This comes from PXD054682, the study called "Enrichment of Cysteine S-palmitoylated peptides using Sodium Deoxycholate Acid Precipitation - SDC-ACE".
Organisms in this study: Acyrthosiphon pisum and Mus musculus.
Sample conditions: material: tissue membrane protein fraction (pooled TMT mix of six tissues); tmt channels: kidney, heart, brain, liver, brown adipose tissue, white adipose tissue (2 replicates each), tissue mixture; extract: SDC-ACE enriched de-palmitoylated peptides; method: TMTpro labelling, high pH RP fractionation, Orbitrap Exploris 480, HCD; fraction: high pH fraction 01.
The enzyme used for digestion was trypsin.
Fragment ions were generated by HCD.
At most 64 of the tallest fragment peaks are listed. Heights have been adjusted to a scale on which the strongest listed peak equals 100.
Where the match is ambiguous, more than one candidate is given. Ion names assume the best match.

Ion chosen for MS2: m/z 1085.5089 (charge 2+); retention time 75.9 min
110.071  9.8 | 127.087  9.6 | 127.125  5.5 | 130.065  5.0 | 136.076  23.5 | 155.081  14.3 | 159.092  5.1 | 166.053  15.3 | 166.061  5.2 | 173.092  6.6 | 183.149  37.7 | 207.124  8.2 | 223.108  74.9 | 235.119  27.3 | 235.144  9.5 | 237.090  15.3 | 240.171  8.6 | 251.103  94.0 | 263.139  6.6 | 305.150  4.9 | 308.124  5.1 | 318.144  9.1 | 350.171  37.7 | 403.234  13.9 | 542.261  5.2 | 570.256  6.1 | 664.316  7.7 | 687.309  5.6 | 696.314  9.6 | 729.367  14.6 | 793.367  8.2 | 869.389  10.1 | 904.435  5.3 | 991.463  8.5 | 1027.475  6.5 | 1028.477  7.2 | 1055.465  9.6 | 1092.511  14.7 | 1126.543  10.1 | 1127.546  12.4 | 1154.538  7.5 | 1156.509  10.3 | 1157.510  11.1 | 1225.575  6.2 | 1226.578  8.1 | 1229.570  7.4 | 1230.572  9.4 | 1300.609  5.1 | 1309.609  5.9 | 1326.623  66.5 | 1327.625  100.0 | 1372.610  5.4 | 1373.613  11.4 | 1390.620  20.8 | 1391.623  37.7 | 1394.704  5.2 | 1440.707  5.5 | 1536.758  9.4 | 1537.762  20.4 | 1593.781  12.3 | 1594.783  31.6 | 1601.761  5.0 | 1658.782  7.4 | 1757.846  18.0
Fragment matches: {"166.053": "y1 +M[Oxidation]", "237.090": "y2 +A", "793.367": "y6", "1055.465": "y8 +FD", "1156.509": "y9 +T", "1390.620": "y11 +PH", "251.103": "b2 +SY", "350.171": "b3 +V", "570.256": "b5 +YG", "173.092": "y2-CH4SO", "729.367": "y6-CH4SO", "991.463": "y8-CH4SO", "1092.511": "y9-CH4SO", "1229.570": "y10-CH4SO", "1326.623": "y11-CH4SO", "1372.610": "y11-H2O", "1536.758": "y13-CH4SO", "1593.781": "y14-CH4SO", "223.108": "a2", "542.261": "a5", "318.144": "int YGP", "110.071": "H immonium", "136.076": "Y immonium", "159.092": "W immonium", "1157.510": "y9+i", "1230.572": "y10-CH4SO+i", "1327.625": "y11-CH4SO+i"}
Peptide call: SYVYGPIPHTFDRDWVAM[Oxidation] [firm]
Modifications: oxidation on M18; Formula: C101H140N24O28S; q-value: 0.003; Protein match: Cytochrome c oxidase subunit 4 isoform 1, mitochondrial (Cox4i1, P19783); Residues: 123-140; Order not shown by the fragments: S1-Y2, Y4-G5, P6-I7, P8-H9, F11-D12, R13-V16